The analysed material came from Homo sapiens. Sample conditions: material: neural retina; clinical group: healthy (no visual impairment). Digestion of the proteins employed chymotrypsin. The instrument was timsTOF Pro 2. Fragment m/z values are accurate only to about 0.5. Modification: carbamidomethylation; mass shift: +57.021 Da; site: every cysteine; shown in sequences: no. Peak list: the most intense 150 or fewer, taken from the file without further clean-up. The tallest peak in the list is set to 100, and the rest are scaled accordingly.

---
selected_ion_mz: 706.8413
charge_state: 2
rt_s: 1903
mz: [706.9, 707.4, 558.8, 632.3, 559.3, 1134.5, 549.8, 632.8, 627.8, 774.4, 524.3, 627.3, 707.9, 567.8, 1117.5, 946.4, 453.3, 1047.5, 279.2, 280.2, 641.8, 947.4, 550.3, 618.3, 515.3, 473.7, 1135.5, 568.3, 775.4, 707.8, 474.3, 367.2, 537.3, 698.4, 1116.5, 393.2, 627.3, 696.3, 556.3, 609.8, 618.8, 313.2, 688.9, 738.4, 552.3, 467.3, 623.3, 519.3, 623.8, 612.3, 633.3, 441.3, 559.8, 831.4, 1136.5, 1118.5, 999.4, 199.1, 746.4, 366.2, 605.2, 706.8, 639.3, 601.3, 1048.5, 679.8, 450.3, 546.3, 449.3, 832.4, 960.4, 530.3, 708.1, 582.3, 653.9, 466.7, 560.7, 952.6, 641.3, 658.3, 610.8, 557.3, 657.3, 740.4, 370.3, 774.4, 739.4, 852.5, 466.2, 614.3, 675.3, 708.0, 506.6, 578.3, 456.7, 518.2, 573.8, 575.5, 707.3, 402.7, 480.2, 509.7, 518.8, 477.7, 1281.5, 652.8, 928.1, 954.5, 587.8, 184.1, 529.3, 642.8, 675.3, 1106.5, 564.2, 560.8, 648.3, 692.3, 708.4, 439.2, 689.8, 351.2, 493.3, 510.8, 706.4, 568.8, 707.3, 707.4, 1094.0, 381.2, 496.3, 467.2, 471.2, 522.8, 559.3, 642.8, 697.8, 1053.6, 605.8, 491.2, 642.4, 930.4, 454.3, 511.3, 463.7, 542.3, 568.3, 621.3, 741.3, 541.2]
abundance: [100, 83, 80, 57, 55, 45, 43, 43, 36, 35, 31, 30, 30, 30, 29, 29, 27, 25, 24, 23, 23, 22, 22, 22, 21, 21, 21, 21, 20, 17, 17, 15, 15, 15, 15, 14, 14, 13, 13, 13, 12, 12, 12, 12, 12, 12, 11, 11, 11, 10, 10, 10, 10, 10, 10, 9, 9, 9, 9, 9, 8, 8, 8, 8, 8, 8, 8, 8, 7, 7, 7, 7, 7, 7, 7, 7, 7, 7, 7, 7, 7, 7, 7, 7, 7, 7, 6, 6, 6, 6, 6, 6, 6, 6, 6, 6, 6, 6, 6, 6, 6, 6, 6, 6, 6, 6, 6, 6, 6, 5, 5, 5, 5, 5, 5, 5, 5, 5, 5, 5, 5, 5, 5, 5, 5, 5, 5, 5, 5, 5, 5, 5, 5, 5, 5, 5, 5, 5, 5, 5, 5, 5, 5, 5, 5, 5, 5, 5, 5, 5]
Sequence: VGRAGDAFGDTSFL [secure]
PTMs: none
Chemical formula: C62H93N17O21
Precursor error: -3.6 ppm
Matched intensity: 25%
Source protein: Cdc42 effector protein 4 (CDC42EP4, Q9H3Q1)
Protein positions: 40-53
Species: Homo sapiens
Observed mass: 1411.668 Da
Stretches of unproven order: G2-R3, A4-G5
Marked peaks: 279.2 = y2; 467.3 = y4; 582.3 = y5; 639.3 = y6; 657.3 = y13(2+); 313.2 = b3; 441.3 = b5; 556.3 = b6; 627.3 = b7; 774.4 = b8; 831.4 = b9; 946.4 = b10; 1047.5 = b11; 524.3 = b11(2+); 1134.5 = b12; 567.8 = b12(2+); 1281.5 = b13; 449.3 = y4-18; 564.2 = y5-18; 621.3 = y6-18; 954.5 = y9-18; 367.2 = b4-17; 1116.5 = b12-18; 1117.5 = b12-17; 746.4 = a8; 1106.5 = a12; 366.2 = y3 or b4-18; 697.8 = parent-18(2+); 1048.5 = b11 iso1; 1118.5 = b12-17 iso1; 1135.5 = b12 iso1